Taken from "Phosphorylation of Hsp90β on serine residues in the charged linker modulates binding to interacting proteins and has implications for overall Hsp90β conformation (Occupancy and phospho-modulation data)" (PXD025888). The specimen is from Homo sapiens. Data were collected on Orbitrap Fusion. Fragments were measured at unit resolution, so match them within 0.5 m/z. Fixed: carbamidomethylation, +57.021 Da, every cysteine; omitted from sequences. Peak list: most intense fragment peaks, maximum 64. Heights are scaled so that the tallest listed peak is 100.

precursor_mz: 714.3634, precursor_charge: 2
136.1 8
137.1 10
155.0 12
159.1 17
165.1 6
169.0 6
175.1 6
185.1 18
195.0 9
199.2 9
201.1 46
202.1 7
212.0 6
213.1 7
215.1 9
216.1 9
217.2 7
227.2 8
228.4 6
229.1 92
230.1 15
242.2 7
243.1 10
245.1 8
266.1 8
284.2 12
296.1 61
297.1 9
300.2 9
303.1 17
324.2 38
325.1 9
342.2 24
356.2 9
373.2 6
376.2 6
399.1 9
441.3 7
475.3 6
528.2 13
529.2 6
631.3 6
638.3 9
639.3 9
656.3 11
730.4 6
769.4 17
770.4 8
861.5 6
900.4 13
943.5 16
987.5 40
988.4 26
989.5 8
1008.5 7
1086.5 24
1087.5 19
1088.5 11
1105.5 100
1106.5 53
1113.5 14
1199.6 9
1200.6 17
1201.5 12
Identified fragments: 155.0 -> y1 +K[Label:13C(6)15N(2)], 284.2 -> y2 +E, 399.1 -> y3 +D, 656.3 -> y5 +QE, 769.4 -> y6 +L, 987.5 -> y8 +SM, 1086.5 -> y9 +V, 1199.6 -> y10 +I, 229.1 -> b2 +VE, 342.2 -> b3 +I, 441.3 -> b4 +V, 137.1 -> y1-H2O, 266.1 -> y2-H2O, 638.3 -> y5-H2O, 376.2 -> y6-H2O^2+, 212.0 -> b2-NH3, 324.2 -> b3-H2O, 201.1 -> a2, 631.3 -> a6, 528.2 -> y4 or b5, 900.4 -> y7 or b8, 770.4 -> y6 isotope, 988.4 -> y8 isotope, 1087.5 -> y9 isotope
Proposed sequence: VEIVSMLQEDEK[Label:13C(6)15N(2)]
Confidence in the match: high, 99%
Modified residues: a heavy SILAC label on K12
Precursor error: +1.2 ppm
Protein match: Serine/threonine-protein phosphatase 4 regulatory subunit 3B (PPP4R3B, Q5MIZ7)
Protein's organism: Homo sapiens
Precursor neutral mass: 1426.712 Da
Order not shown by the fragments: V1-E2, S5-M6, Q8-E9